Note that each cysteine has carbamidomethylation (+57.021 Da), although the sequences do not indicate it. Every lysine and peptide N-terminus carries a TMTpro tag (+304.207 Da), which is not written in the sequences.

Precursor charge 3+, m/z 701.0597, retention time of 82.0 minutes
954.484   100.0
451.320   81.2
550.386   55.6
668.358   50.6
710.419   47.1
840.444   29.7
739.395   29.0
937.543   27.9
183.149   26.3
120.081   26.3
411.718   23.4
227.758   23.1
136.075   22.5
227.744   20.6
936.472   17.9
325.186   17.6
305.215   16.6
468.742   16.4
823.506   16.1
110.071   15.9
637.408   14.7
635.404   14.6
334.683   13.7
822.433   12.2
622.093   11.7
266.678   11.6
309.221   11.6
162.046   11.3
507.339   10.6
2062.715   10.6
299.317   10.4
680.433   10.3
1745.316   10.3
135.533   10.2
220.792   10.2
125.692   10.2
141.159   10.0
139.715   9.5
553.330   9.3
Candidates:
1. TFDATNPLNLCVK - 0.99
PTMs: only the fixed ones
Chemical formula: C81[13C]14H155N19[15N]4O27S
Monoisotopic mass: 2100.1535 Da
Mass error: +1.8 ppm
Share of listed intensity explained: 61%
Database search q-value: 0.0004
Protein's organism: Homo sapiens
Precursor neutral mass: 2100.157 Da
Ions assigned:
954.484,b6
451.320,y1
550.386,y2
668.358,b3
710.419,y3
840.444,b5
739.395,b4
937.543,y5
120.081,imm(F)
936.472,b6-H2O
325.186,internal NPL
305.215,whole tag
823.506,y4
822.433,b5-H2O
553.330,b2

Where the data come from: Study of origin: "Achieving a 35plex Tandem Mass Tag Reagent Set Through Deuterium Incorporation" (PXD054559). Species: Homo sapiens. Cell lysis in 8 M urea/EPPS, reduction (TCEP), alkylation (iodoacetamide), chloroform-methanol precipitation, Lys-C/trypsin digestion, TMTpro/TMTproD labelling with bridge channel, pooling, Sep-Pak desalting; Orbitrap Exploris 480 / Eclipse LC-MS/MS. Sample details: material: cells. The peptides come from proteins digested with trypsin. Fragmentation method: HCD.